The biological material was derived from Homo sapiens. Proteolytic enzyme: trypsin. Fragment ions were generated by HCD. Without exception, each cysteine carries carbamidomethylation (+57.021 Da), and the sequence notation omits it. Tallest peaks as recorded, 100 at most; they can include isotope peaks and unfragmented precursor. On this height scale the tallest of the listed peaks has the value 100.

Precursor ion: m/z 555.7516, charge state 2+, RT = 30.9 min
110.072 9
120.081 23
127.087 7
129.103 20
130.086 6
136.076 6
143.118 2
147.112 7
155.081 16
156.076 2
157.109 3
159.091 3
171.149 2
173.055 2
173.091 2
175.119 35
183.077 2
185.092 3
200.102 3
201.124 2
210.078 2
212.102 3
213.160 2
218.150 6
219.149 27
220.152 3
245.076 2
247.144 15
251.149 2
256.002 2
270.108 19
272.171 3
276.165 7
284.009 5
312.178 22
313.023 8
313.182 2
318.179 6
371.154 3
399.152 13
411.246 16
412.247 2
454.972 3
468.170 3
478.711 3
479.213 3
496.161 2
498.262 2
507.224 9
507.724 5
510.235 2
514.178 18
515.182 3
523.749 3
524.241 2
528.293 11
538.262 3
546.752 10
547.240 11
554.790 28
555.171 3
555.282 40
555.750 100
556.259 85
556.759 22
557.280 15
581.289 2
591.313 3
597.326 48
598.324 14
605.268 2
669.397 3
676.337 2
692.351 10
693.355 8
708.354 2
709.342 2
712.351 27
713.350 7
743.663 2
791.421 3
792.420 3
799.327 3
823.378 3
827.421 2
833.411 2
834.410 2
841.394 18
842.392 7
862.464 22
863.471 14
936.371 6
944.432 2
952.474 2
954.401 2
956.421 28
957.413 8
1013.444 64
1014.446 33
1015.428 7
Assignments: y1 at 175.119 | y2 at 312.178 | y3 at 411.246 | y4 at 597.326 | y5 at 712.351 | y6 at 841.394 | y7 at 956.421 | y7++ at 478.711 | y8 at 1013.444 | y8++ at 507.224 | b2 at 155.081 | b3 at 270.108 | b4 at 399.152 | b5 at 514.178 | b7 at 799.327 | y1-H2O at 157.109 | y6-H2O at 823.378 | b5-H2O at 496.161 | a2 at 127.087 | a4 at 371.154 | parent-H2O++ at 546.752 | parent-NH3++ at 547.240 | parent++ at 555.750 | internal GD at 173.055 | internal DE at 245.076 | immonium H at 110.072 | immonium W at 159.091 | y2 isotope at 313.182 | y3 isotope at 412.247 | y7++ isotope at 479.213 | y8++ isotope at 507.724 | b5 isotope at 515.182 | y5 isotope at 713.350 | y6 isotope at 842.392 | y8 isotope at 1014.446
Matches: {"PGDEDWVHR": "99%"}
Modifications: none
Elemental formula: C48H67N15O16
Precursor error: -0.3 ppm
Explained intensity: 52%
Bond coverage: 8 of 8
From protein: Coiled-coil domain-containing protein 22 (CCDC22, O60826)
Location: 223-231
Species: Homo sapiens
Residues the ladder does not order: none